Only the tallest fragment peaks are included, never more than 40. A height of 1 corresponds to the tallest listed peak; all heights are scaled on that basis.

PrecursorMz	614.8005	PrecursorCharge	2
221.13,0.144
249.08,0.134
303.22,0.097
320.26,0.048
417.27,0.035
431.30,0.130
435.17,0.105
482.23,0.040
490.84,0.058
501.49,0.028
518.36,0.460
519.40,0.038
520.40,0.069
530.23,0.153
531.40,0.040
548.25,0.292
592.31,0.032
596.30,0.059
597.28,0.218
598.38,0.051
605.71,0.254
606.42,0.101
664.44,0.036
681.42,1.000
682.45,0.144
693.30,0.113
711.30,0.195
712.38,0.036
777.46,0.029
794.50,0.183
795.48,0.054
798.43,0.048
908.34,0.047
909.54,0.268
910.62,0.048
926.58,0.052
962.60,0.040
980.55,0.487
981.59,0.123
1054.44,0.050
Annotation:
mz,ion
303.22,y2+ +QR
431.30,y3+ +Q
518.36,y4+ +S
681.42,y5+ +Y
794.50,y6+ +I
909.54,y7+ +D
980.55,y8+ +A
490.84,y8++
249.08,b2+ +TF
320.26,b3+ +A
435.17,b4+ +D
548.25,b5+ +I
711.30,b6+ +Y
798.43,b7+ +S
926.58,b8+ +Q
1054.44,b9+ +Q
664.44,y5-NH3+
777.46,y6-NH3+
962.60,y8-H2O+
417.27,b4-H2O+
530.23,b5-H2O+
693.30,b6-H2O+
908.34,b8-H2O+
221.13,a2+
520.40,a5+
605.71,precursor-H2O++
519.40,y4+ 13C
531.40,b5-H2O+ 13C
682.45,y5+ 13C
712.38,b6+ 13C
795.48,y6+ 13C
910.62,y7+ 13C
981.59,y8+ 13C
Top candidate: TFADIYSQQR [0.99]
Modified residues: none
Theoretical neutral mass: 1227.5884 Da
Source protein: Hydrolase (BatF92_21790, A0A0P0FED6)
Location: 115-124
Neutral mass: 1227.586 Da
Order not shown by the fragments: T1-F2

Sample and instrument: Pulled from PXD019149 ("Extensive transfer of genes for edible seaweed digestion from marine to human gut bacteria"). Species of origin: Bacteroides thetaiotaomicron. Bacteroides thetaiotaomicron strain 3731 was grown on seaweed-derived carrageenan or galactose as the sole carbon source, in triplicate. Soluble, secreted and membrane proteomes were enriched and analysed by LC-MS/MS to find proteins used in seaweed polysaccharide degradation. Sample details: strain: 3731. The digesting enzyme was trypsin. Setup: LTQ Orbitrap Classic, CID. MS2 resolution: low (0.5 m/z tolerance).